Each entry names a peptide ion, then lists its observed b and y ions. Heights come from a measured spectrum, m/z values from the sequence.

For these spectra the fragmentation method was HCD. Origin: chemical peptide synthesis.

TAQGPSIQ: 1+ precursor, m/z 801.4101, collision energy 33
(444.2453, 999) "y4"
(501.2667, 849) "y5"
(260.1605, 519) "y2"
(147.0764, 290) "y1"
(358.1721, 190) "b4"
(629.3253, 190) "y6"
(301.1506, 160) "b3"
(655.3409, 150) "b7"
(173.0921, 130) "b2"

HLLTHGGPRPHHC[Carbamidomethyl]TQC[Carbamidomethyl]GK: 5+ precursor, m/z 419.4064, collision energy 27
(602.3283, 999) "b11(2+)"
(497.8946, 749) "y13(3+)"
(401.8880, 460) "b11(3+)"
(364.1649, 410) "y3"
(251.1503, 380) "b2"
(445.6840, 320) "y7(2+)"
(543.5809, 300) "y14(3+)"
(492.2235, 260) "y4"
(593.2712, 260) "y5"
(753.3018, 220) "y6"
(447.5743, 210) "b12(3+)"
(577.2634, 190) "y15(3+)"
(301.6741, 160) "b5(2+)"
(377.1545, 160) "y6(2+)"
(204.1343, 140) "y2"
(465.2820, 140) "b4"
(500.9178, 120) "b13(3+)"
(534.6004, 110) "b14(3+)"
(364.2343, 100) "b3"
(746.3383, 100) "y13(2+)"
(147.1128, 90) "y1"
(323.8508, 80) "b9(3+)"
(356.2017, 70) "b10(3+)"
(330.1848, 60) "b6(2+)"
(533.7989, 60) "b10(2+)"
(614.9581, 60) "y16(3+)"
(358.6956, 20) "b7(2+)"
(459.8803, 20) "y11(3+)"
(670.8578, 20) "b12(2+)"

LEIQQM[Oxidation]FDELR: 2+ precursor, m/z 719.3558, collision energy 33
(243.1339, 999) "b2"
(679.3409, 250) "y5"
(954.4349, 250) "y7"
(288.2030, 220) "y2"
(417.2456, 210) "y3"
(826.3763, 190) "y6"
(532.2725, 170) "y4"
(1082.4935, 160) "y8"
(175.1190, 130) "y1"
(356.2180, 90) "b3"
(1195.5776, 90) "y9"
(541.7504, 50) "y8(2+)"
(477.7211, 30) "y7(2+)"
(484.2766, 30) "b4"
(598.2924, 30) "y9(2+)"
(413.6918, 20) "y6(2+)"
(612.3351, 10) "b5"
(1324.6201, 10) "y10"

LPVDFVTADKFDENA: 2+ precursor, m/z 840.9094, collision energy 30
(211.1441, 999) "b2"
(1010.4425, 949) "y9"
(425.2395, 809) "b4"
(1109.5110, 480) "y10"
(1371.6063, 470) "y12"
(671.3763, 420) "b6"
(784.3674, 380) "y14(2+)"
(310.2125, 360) "b3"
(572.3079, 350) "b5"
(838.3577, 320) "y7"
(909.3948, 310) "y8"
(1256.5793, 300) "y11"
(723.3308, 280) "y6"
(204.0979, 230) "y2"
(958.4880, 220) "b9"
(1470.6747, 200) "y13"
(674.8428, 170) "b12(2+)"
(739.3641, 150) "b13(2+)"
(796.3856, 150) "b14(2+)"
(843.4611, 100) "b8"
(772.4240, 90) "b7"
(1233.6514, 80) "b11"
(1348.6783, 70) "b12"
(1477.7209, 70) "b13"
(1086.5830, 60) "b10"
(595.2358, 50) "y5"
(1567.7275, 50) "y14"
(333.1405, 30) "y3"
(448.1674, 30) "y4"

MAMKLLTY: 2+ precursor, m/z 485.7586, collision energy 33
(182.0812, 999) "y1"
(283.1288, 579) "y2"
(203.0849, 490) "b2"
(768.4324, 420) "y6"
(839.4695, 360) "y7"
(688.3884, 270) "b6"
(637.3920, 250) "y5"
(575.3044, 230) "b5"
(789.4362, 130) "b7"
(334.1254, 90) "b3"
(462.2203, 90) "b4"
(396.2129, 30) "y3"
(509.2970, 30) "y4"

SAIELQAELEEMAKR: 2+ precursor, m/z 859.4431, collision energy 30
(401.2031, 999) "b4"
(1076.5405, 938) "y9"
(1204.5990, 632) "y10"
(272.1605, 612) "b3"
(876.4608, 560) "y7"
(175.1190, 530) "y1"
(1005.5034, 510) "y8"
(514.2871, 479) "b5"
(842.4254, 479) "b8"
(763.3767, 469) "y6"
(634.3341, 184) "y5"
(374.2510, 153) "y3"
(505.2915, 153) "y4"
(159.0764, 143) "b2"
(723.8665, 143) "y12(2+)"
(1317.6831, 133) "y11"

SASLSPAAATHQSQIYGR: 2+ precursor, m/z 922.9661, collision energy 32
(1399.7076, 999) "y13"
(700.3575, 839) "y13(2+)"
(1160.5807, 330) "y10"
(1089.5436, 290) "y9"
(1486.7397, 280) "y14"
(743.8735, 270) "y14(2+)"
(988.4959, 270) "y8"
(246.1084, 250) "b3"
(851.4370, 200) "y7"
(1231.6178, 200) "y11"
(723.3784, 180) "y6"
(395.2037, 130) "y3"
(1302.6549, 130) "y12"
(446.2245, 100) "b5"
(843.9315, 100) "y16(2+)"
(616.3126, 80) "y11(2+)"
(651.8311, 80) "y12(2+)"
(175.1190, 70) "y1"
(232.1404, 70) "y2"
(159.0764, 60) "b2"
(359.1925, 60) "b4"
(800.4155, 60) "y15(2+)"
(636.3464, 50) "y5"
(508.2878, 40) "y4"
(580.7940, 30) "y10(2+)"
(614.3144, 30) "b7"
(1122.5538, 30) "b12"
(1337.6444, 30) "b14"
(1599.8237, 30) "y15"
(545.2755, 20) "y9(2+)"
(879.4501, 20) "y17(2+)"
(1209.5858, 20) "b13"
(1613.7919, 20) "b16"

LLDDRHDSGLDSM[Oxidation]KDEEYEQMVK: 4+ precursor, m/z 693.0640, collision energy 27
(848.3602, 999) "y21(3+)"
(886.0549, 294) "y22(3+)"
(227.1754, 235) "b2"
(619.2940, 235) "b11(2+)"
(433.2118, 176) "b7(2+)"
(766.8340, 176) "y12(2+)"
(798.3448, 176) "b20(3+)"
(147.1128, 118) "y1"
(476.7278, 118) "b8(2+)"
(561.7805, 118) "b10(2+)"
(572.2615, 118) "b15(3+)"
(736.3278, 118) "b13(2+)"
(797.3862, 118) "y6"
(810.0179, 118) "y20(3+)"
(824.3475, 118) "y13(2+)"
(909.4002, 118) "y15(2+)"
(926.4288, 118) "y7"
(952.9163, 118) "y16(2+)"
(1170.4983, 118) "y9"
(246.1812, 59) "y2"
(375.6983, 59) "b6(2+)"
(505.2385, 59) "b9(2+)"
(634.3229, 59) "y5"
(865.4163, 59) "b7"
(1055.4714, 59) "y8"

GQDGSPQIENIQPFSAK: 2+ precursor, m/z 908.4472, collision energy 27
(686.3670, 999) "y12(2+)"
(549.3031, 889) "y5"
(1371.7267, 839) "y12"
(1033.5312, 370) "y9"
(1146.6154, 250) "y10"
(904.4887, 200) "y8"
(677.3617, 190) "y6"
(445.1678, 180) "b5"
(305.1819, 130) "y3"
(1267.5913, 120) "b12"
(186.0873, 100) "b2"
(301.1143, 90) "b3"
(783.3632, 90) "b8"
(790.4457, 80) "y7"
(1139.5327, 70) "b11"
(218.1499, 60) "y2"
(1274.6740, 60) "y11"
(729.8830, 50) "y13(2+)"
(1515.7802, 50) "y14"
(1630.8071, 50) "y15"
(147.1128, 40) "y1"
(452.2504, 40) "y4"
(670.2791, 40) "b7"
(912.4058, 40) "b9"
(1458.7587, 40) "y13"
(1026.4487, 30) "b10"
(358.1357, 20) "b4"
(758.3937, 20) "y14(2+)"
(815.9072, 20) "y15(2+)"
(1511.7125, 20) "b14"
(542.2205, 10) "b6"
(637.8406, 10) "y11(2+)"
(879.9365, 10) "y16(2+)"

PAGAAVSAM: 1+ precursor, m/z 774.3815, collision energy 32
(368.1928, 999) "b5"
(297.1557, 470) "b4"
(467.2613, 290) "b6"
(226.1186, 240) "b3"
(169.0972, 90) "b2"
(554.2933, 90) "b7"
(625.3304, 40) "b8"
(150.0583, 30) "y1"
(221.0954, 20) "y2"
(308.1275, 20) "y3"
(407.1959, 10) "y4"